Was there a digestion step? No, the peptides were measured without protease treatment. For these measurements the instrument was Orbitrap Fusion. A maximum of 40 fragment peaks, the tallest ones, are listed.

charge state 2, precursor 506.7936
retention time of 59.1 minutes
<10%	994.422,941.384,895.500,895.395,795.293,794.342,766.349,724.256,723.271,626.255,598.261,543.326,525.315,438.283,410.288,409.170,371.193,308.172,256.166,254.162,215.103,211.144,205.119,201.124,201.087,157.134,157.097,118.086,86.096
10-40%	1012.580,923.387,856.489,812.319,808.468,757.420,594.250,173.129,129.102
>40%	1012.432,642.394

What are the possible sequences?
{"GVVDPRAISV": "99%"}

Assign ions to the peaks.
| m/z | ion |
|---|---|
| 118.086 | y1 |
| 205.119 | y2 |
| 642.394 | y6 |
| 757.420 | y7 |
| 856.489 | y8 |
| 157.097 | b2 |
| 256.166 | b3 |
| 371.193 | b4 |
| 808.468 | b8 |
| 895.500 | b9 |
| 129.102 | a2 |
| 1012.580 | parent |
| 438.283 | internal PRAI |
| 525.315 | internal PRAIS |
| 86.096 | immonium L/I |

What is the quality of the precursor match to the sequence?
m/z (calc) = 506.7929; error = +1.3 ppm.